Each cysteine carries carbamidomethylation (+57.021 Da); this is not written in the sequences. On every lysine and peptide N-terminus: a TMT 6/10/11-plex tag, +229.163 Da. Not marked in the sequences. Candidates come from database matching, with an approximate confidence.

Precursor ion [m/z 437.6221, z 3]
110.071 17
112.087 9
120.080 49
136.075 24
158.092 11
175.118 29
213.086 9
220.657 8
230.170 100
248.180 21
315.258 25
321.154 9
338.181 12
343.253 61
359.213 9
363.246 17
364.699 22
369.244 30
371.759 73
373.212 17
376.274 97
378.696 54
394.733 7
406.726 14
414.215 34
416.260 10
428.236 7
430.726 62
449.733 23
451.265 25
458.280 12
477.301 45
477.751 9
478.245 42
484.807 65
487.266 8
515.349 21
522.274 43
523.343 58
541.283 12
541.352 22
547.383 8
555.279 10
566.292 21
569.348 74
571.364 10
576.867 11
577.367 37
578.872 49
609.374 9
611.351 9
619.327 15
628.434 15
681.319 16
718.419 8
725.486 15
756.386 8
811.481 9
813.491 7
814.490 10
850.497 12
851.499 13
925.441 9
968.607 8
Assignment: IPEPLRK
Confidence: moderate
Interpreted peaks:
110.071 17 unknown
112.087 9 Imm-R-NH3
120.080 49 unknown
136.075 24 unknown
158.092 11 unknown
175.118 29 unknown
213.086 9 unknown
220.657 8 unknown
230.170 100 tag ion
248.180 21 unknown
315.258 25 a1
321.154 9 unknown
338.181 12 unknown
343.253 61 b1
359.213 9 unknown
363.246 17 y4-NH3++
364.699 22 unknown
369.244 30 unknown
371.759 73 y4++
373.212 17 unknown
376.274 97 y1
378.696 54 unknown
394.733 7 unknown
406.726 14 unknown
414.215 34 unknown
416.260 10 unknown
428.236 7 unknown
430.726 62 unknown
449.733 23 unknown
451.265 25 unknown
458.280 12 unknown
477.301 45 unknown
477.751 9 unknown
478.245 42 unknown
484.807 65 y6++
487.266 8 unknown
515.349 21 y2-NH3
522.274 43 unknown
523.343 58 unknown
541.283 12 unknown
541.352 22 a3
547.383 8 unknown
555.279 10 unknown
566.292 21 unknown
569.348 74 b3
571.364 10 unknown
576.867 11 unknown
577.367 37 unknown
578.872 49 unknown
609.374 9 unknown
611.351 9 unknown
619.327 15 unknown
628.434 15 y3-NH3
681.319 16 unknown
718.419 8 unknown
725.486 15 y4-NH3
756.386 8 unknown
811.481 9 unknown
813.491 7 unknown
814.490 10 unknown
850.497 12 unknown
851.499 13 unknown
925.441 9 unknown
968.607 8 y6

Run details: The sample was prepared from Thermochaetoides thermophila. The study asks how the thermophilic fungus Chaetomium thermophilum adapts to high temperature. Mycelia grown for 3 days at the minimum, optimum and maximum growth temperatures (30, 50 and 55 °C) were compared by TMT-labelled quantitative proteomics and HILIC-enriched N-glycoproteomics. Recorded for this sample: strain: CGMCC 3.17990; material: mycelium; medium: CCM medium; time: 3 days growth; temperature: 30, 50 and 55 °C mixed in one TMT set; fraction: 7. Peptides were generated by digestion with trypsin. The fragmentation method was HCD, and the measurements were made on Q Exactive Plus.